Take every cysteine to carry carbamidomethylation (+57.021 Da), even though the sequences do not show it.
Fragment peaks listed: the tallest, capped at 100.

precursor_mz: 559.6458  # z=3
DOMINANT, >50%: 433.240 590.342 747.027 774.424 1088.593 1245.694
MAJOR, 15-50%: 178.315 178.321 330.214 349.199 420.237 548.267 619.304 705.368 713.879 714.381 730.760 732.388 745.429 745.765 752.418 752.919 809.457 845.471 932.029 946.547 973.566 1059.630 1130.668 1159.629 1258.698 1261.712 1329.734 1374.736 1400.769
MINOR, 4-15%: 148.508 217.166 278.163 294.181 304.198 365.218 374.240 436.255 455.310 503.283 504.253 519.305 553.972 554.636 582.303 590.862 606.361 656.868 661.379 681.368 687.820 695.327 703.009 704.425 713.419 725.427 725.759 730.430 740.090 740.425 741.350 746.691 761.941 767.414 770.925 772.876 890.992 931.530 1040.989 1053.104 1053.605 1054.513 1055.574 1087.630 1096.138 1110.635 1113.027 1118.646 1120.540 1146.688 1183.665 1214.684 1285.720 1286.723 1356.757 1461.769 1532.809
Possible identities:
- KASEDALLKDAVAAFK (0.99)
Mods: none | Mass error: +0.6 ppm | Observed mass: 1675.916 Da
Explained peaks:
217.17 → c2
278.16 → z2
294.18 → y2
304.20 → c3
349.20 → z3
365.22 → y3
420.24 → z4
433.24 → c4
436.26 → y4
519.31 → z5
548.27 → c5
553.97 → p-NH3(3+)
590.34 → z6
606.36 → y6
619.30 → c6
705.37 → z7
732.39 → c7
774.42 → c15(2+)
845.47 → c8
946.55 → z9
973.57 → c9
1059.63 → z10
1088.59 → c10
1130.67 → z11
1146.69 → y11
1159.63 → c11
1245.69 → z12
1258.70 → c12
1261.71 → y12
1329.73 → c13
1374.74 → z13
1400.77 → c14
1461.77 → z14
1532.81 → z15

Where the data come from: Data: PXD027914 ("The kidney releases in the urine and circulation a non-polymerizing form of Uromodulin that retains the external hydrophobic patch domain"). The protease here was trypsin. Fragment ions were generated by EThcD.